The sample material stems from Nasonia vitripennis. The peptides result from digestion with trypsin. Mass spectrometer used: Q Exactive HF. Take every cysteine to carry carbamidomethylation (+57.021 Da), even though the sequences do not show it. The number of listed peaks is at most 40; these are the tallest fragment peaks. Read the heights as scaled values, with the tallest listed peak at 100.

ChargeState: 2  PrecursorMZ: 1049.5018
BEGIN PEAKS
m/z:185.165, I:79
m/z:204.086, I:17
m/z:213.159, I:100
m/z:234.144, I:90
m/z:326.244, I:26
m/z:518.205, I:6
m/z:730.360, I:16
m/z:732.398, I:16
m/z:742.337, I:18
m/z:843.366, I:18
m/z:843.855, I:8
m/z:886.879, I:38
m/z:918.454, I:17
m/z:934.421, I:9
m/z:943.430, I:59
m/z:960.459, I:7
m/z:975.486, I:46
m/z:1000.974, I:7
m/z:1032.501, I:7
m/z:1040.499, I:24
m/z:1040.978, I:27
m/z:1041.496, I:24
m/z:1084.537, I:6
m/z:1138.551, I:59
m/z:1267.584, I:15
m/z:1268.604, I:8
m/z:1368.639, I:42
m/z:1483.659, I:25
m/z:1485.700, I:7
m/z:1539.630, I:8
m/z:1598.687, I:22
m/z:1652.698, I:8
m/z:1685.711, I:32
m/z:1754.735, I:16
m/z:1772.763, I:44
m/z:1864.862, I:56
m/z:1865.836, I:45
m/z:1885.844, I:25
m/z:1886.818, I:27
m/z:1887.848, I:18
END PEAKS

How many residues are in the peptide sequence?
Residue count: 19.

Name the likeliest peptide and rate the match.
VILSSDDTEYGGENRIDSK - high, 99%

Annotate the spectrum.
{"y2+": 234.144, "y6+": 732.398, "y8+": 918.454, "y9+": 975.486, "y10+": 1138.551, "y11+": 1267.584, "y12+": 1368.639, "y13+": 1483.659, "y13++": 742.337, "y14+": 1598.687, "y15+": 1685.711, "y15++": 843.366, "y16+": 1772.763, "y16++": 886.879, "y17+": 1885.844, "y17++": 943.430, "b2+": 213.159, "b3+": 326.244, "b7+": 730.360, "b9+": 960.459, "b17+": 1864.862, "y16-H2O+": 1754.735, "y17-H2O++": 934.421, "a2+": 185.165, "precursor-H2O++": 1040.499, "precursor-NH3++": 1040.978}